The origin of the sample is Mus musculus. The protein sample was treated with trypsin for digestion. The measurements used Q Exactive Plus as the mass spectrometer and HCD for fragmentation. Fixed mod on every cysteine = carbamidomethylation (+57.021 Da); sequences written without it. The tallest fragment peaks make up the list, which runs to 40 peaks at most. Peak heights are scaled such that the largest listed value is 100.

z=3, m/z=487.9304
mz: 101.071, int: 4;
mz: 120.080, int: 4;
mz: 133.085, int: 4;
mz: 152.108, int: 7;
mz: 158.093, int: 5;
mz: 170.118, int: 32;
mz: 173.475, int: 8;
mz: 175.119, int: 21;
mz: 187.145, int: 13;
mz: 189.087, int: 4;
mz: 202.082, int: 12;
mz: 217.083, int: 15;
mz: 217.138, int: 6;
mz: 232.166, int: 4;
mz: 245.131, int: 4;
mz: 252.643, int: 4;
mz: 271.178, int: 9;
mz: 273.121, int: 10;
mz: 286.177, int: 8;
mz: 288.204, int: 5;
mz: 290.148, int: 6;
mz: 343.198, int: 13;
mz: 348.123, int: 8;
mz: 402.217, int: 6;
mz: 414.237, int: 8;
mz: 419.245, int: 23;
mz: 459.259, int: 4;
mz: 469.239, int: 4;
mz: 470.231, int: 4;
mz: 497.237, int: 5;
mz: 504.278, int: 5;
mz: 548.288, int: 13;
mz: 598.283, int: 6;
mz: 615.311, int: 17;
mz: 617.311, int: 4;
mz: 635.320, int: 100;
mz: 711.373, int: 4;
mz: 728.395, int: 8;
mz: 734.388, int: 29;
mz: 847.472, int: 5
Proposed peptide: SNAK[hydroxyisobutyryl]QIVSEMLR [0.90]
Formula: C61H108N18O21S
Mass error: +2.5 ppm
Matched intensity: 79%
Bonds covered: 9 of 11
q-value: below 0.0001
Protein match: AP-2 complex subunit alpha-1 (Ap2a1, P17426)
Location: 400-411
Taxon: Mus musculus
Precursor neutral mass: 1460.769 Da
Ions assigned: 635.320 y5 | 734.388 y6 | 419.245 y3 | 175.119 y1 | 615.311 b5 | 217.083 int. SE | 343.198 int. K[hydroxyisobutyryl]Q | 548.288 y4 | 202.082 b2 | 273.121 b3 | 271.178 y2-17 | 414.237 b7^2 | 728.395 b6 | 286.177 int. AK[hydroxyisobutyryl] | 348.123 int. SEM | 598.283 b5-17 | 217.138 int. ML-28 | 402.217 y3-17 | 158.093 y1-17 | 847.472 y7 | 288.204 y2 | 469.239 b4-18 | 189.087 int. SE-28 | 711.373 b6-17 | 101.071 imm(Q) | 617.311 y5-18 | 245.131 int. ML | 470.231 b4-17